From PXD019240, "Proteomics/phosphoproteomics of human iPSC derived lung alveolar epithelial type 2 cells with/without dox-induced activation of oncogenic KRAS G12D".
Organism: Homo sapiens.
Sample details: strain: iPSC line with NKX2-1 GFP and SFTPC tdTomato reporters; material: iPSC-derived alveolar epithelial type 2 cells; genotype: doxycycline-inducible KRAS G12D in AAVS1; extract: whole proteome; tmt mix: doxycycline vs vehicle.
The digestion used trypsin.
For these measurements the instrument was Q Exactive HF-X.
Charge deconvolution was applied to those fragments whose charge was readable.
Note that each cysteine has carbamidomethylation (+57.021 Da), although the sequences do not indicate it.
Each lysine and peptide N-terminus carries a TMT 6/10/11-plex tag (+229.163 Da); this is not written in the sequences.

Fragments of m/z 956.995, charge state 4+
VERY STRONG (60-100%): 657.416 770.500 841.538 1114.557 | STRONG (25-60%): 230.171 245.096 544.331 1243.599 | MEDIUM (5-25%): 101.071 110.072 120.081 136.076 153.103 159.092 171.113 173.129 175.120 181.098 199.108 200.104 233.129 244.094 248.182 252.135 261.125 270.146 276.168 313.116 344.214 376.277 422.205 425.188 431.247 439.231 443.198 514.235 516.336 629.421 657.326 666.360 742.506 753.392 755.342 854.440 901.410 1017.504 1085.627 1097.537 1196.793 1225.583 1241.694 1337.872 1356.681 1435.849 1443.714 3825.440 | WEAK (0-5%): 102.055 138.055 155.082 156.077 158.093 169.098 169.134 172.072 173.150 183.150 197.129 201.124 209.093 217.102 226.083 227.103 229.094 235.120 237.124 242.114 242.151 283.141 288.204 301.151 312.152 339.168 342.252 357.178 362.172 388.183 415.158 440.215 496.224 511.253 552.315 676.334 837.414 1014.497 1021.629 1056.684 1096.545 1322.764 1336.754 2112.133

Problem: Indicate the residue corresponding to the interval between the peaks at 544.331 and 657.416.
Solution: Peak-to-peak difference 113.085; matches leucine or isoleucine (L/I), residue mass 113.084.

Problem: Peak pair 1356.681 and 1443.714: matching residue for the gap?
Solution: Here the gap is 87.033, a match for serine (S) with its residue mass of 87.032.

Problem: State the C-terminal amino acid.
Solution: Arginine (R).

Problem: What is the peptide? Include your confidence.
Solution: NSLLIAPM(ox)PTASTAQILGNNESIEPYTSNIYTR
Certainty: near certain, 99%

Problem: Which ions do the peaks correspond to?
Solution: 175.120 -> y1, 276.168 -> y2, 439.231 -> y3, 552.315 -> y4, 666.360 -> y5, 753.392 -> y6, 854.440 -> y7, 1017.504 -> y8, 1114.557 -> y9, 1243.599 -> y10, 1356.681 -> y11, 1443.714 -> y12, 344.214 -> b1, 431.247 -> b2, 544.331 -> b3, 657.416 -> b4, 770.500 -> b5, 841.538 -> b6, 1085.627 -> b8, 158.093 -> y1-NH3, 422.205 -> y3-NH3, 837.414 -> y7-NH3, 1096.545 -> y9-H2O, 1097.537 -> y9-NH3, 1225.583 -> y10-H2O, 1021.629 -> b8-CH4SO, 1336.754 -> b11-H2O, 516.336 -> a3, 629.421 -> a4, 742.506 -> a5, 169.098 -> AP internal, 171.113 -> LG internal, 172.072 -> GN internal, 173.129 -> SL-CO internal, 181.098 -> PT-H2O internal, 199.108 -> PT internal, 200.104 -> AQ internal, 201.124 -> SL internal, 209.093 -> EP-H2O internal, 217.102 -> PM(ox)-CO internal, 226.083 -> NE-H2O internal, 227.103 -> EP internal, 229.094 -> NN internal, 233.129 -> PY-CO internal, 242.151 -> QI internal, 244.094 -> NE internal, 245.096 -> PM(ox) internal, 252.135 -> PTA-H2O internal, 261.125 -> PY internal, 270.146 -> PTA internal, 283.141 -> TAQ-H2O internal, 301.151 -> TAQ internal, 357.178 -> PTAS internal, 362.172 -> PYT internal, 388.183 -> STAQ internal, 415.158 -> GNNE internal, 443.198 -> PM(ox)PT internal, 514.235 -> PM(ox)PTA internal, 676.334 -> PYTSNI internal, 101.071 -> immonium Q, 102.055 -> immonium E, 136.076 -> immonium Y, 230.171 -> tag ion

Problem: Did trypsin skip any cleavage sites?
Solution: Zero missed sites.

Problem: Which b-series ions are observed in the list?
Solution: b1, b2, b3, b4, b5, b6 and b8.